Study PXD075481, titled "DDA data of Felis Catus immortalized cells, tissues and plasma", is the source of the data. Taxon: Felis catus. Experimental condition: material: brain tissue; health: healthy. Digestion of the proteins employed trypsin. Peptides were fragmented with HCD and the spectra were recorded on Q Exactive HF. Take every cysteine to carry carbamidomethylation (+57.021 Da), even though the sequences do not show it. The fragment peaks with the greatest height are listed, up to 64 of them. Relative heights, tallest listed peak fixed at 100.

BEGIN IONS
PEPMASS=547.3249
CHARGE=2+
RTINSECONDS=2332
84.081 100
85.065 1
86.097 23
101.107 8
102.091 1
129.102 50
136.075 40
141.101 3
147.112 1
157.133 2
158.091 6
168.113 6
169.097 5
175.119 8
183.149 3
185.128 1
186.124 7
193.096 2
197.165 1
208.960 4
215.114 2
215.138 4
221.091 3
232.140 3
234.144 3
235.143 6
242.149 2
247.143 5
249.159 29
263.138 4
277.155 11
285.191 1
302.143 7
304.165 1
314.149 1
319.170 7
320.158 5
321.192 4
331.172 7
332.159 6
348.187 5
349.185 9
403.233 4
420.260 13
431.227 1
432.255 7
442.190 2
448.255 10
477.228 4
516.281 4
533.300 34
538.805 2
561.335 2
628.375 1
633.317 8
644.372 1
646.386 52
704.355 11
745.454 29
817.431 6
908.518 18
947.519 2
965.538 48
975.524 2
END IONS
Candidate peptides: {"KGYVITISGR": "high, 99%"}
PTMs: none; Error: +5.6 ppm; Cleavages seen: 9 of 9; Protein's organism: Felis catus; Precursor neutral mass: 1092.635 Da
Marked peaks: 175.119 [y1], 232.140 [y2], 319.170 [y3], 432.255 [y4], 533.300 [y5], 646.386 [y6], 745.454 [y7], 908.518 [y8], 965.538 [y9], 186.124 [b2], 349.185 [b3], 448.255 [b4], 561.335 [b5], 158.091 [y1-NH3], 215.114 [y2-NH3], 302.143 [y3-NH3], 516.281 [y5-NH3], 628.375 [y6-H2O], 947.519 [y9-H2O], 168.113 [b2-H2O], 169.097 [b2-NH3], 331.172 [b3-H2O], 332.159 [b3-NH3], 431.227 [b4-NH3], 644.372 [b6-H2O], 101.107 [a1], 321.192 [a3], 420.260 [a4], 538.805 [parent-NH3²⁺], 193.096 [internal GY-CO], 215.138 [internal IT], 221.091 [internal GY], 235.143 [internal YV-CO], 263.138 [internal YV], 320.158 [internal GYV], 84.081 [imm(K-NH3)], 86.097 [imm(L/I)], 136.075 [imm(Y)]